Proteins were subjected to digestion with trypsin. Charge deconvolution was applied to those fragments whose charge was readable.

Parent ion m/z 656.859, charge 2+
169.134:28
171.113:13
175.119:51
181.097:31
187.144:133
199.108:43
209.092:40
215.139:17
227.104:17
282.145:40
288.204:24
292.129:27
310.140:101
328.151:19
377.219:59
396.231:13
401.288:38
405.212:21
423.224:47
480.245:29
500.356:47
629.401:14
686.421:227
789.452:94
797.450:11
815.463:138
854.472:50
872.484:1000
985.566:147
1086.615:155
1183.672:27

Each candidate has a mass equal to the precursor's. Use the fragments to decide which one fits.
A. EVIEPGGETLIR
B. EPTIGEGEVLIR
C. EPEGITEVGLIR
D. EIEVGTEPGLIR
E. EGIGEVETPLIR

EPTIGEGEVLIR, candidate B.

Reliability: confident
Peak labels: int(IG) 171.113 | y1 175.119 | int(TI-CO) 187.144 | a2 199.108 | b2-H2O 209.092 | int(TI) 215.139 | b2 227.104 | y2 288.204 | b3-H2O 310.140 | b3 328.151 | y3 401.288 | b4-H2O 423.224 | b5-H2O 480.245 | y4 500.356 | y5 629.401 | y6 686.421 | y7-H2O 797.450 | y7 815.463 | y8-H2O 854.472 | y8 872.484 | y9 985.566 | y10 1086.615 | y11 1183.672